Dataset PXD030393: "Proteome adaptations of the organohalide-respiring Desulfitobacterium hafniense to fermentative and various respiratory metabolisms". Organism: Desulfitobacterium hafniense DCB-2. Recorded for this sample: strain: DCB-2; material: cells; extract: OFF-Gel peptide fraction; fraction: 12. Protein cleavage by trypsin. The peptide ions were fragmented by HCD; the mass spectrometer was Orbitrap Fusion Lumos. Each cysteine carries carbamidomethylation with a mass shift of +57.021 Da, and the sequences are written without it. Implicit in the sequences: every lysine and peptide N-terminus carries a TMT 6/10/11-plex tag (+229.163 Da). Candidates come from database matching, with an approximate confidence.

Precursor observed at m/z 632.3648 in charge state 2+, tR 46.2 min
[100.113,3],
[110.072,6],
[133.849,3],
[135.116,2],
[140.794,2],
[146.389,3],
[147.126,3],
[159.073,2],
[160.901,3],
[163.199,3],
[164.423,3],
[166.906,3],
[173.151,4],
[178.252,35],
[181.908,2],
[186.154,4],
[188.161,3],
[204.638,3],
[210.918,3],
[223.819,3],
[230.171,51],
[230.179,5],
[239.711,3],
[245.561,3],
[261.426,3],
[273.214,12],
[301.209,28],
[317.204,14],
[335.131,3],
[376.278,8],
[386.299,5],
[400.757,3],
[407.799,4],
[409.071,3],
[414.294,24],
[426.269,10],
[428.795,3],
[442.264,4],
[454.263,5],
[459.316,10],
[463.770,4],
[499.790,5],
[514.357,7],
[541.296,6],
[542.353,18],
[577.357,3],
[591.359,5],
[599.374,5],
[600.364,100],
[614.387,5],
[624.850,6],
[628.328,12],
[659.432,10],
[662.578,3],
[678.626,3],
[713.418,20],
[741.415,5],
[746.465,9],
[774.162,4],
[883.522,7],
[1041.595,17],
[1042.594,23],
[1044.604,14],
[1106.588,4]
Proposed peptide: SHSSIM(+15.99)K [good, 90%]
Chemical formula: C48[13C]8H96N12[15N]2O16S | Intensity explained: 46% | Cleavages seen: 6 of 6 | Protein: Chromosomal replication initiator DnaA domain protein (Dhaf_2996, B8FYU6) | Protein positions: 287-293 | Precursor neutral mass: 1262.715 Da | Order not fixed by the main ion series: none
Assigned peaks: 600.36: prec-CH4SO^2+, 230.17: whole tag, 713.42: a5, 317.20: b1, 628.33: b4, 426.27: a2, 659.43: y4-CH4SO, 459.32: y2-CH4SO, 746.47: y5-CH4SO, 376.28: y1, 883.52: y6-CH4SO, 541.30: b3, 110.07: immonium H, 454.26: b2, 741.42: b5